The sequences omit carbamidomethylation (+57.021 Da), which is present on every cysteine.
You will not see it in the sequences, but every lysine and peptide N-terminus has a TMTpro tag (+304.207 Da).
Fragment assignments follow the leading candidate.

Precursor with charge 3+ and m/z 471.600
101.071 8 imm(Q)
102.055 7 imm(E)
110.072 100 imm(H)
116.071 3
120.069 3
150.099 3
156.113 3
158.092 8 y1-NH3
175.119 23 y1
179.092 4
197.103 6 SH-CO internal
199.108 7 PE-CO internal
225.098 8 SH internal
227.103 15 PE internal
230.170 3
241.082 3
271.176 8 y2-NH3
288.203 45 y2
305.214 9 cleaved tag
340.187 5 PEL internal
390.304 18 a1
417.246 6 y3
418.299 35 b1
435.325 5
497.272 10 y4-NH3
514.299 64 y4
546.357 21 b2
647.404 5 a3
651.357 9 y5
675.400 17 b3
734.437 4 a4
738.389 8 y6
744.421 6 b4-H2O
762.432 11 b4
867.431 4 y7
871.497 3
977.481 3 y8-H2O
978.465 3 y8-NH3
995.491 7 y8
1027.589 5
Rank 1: IQESHPELR
Est. probability: 99%
Other contenders: -
Mods: only the fixed ones
Molecular formula: C55[13C]7H102N16[15N]2O19
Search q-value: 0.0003
Protein: Sideroflexin-1 (SFXN1, Q9H9B4)
Position in protein: 306-314
Stretches of unproven order: none

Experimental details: The biological material was derived from Homo sapiens. Secretome or cell samples prepared by SP3 with trypsin/LysC digestion, TMT or TMTpro labelling, and high-pH reversed-phase fractionation. Nano-LC C18 (50 cm) separation, data-dependent HCD on Q Exactive or Orbitrap Fusion Lumos. Sample conditions: strain: HepaRG. Protease: trypsin.